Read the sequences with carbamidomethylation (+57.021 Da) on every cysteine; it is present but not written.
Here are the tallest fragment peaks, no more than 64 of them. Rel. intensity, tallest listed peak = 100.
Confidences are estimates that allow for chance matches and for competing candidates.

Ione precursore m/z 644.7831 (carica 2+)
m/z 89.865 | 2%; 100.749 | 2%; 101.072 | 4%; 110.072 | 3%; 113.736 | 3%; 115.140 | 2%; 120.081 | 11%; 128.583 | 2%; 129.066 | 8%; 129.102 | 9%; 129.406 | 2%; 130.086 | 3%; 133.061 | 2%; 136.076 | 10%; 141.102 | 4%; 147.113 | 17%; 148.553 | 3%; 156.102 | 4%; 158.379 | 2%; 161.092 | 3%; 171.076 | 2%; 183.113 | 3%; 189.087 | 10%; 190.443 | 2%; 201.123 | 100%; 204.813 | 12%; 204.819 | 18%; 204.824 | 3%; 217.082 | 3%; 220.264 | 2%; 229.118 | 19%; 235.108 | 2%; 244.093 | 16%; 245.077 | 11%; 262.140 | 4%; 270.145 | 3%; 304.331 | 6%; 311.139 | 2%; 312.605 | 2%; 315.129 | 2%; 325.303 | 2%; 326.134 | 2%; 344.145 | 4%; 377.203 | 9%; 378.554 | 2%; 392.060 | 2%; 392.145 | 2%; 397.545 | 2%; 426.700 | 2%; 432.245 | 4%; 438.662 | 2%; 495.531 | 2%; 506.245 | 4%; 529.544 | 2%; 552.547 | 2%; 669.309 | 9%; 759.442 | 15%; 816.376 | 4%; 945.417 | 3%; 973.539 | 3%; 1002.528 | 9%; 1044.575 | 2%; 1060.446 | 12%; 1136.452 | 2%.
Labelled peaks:
y1: 147.113
y3: 377.203
y4: 506.245
y5: 669.309
y6: 816.376
y7: 945.417
y8: 1060.446
b2: 229.118
b3: 344.145
y1-H2O: 129.102
y1-NH3: 130.086
b3-H2O: 326.134
a2: 201.123
int. DE-CO: 217.082
int. DE: 245.077
int. FY: 311.139
int. DEF: 392.145
immonium F: 120.081
immonium Y: 136.076
Sequences that fit:
* DIDEFYETEK, 99%
Elemental formula: C57H81N11O23 | Precursor error: +0.8 ppm | Explained intensity: 55% | Precursor neutral mass: 1287.552 Da | Residues the ladder does not order: D1-I2, T8-E9

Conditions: The sample was digested using trypsin. Instrument used: Q Exactive.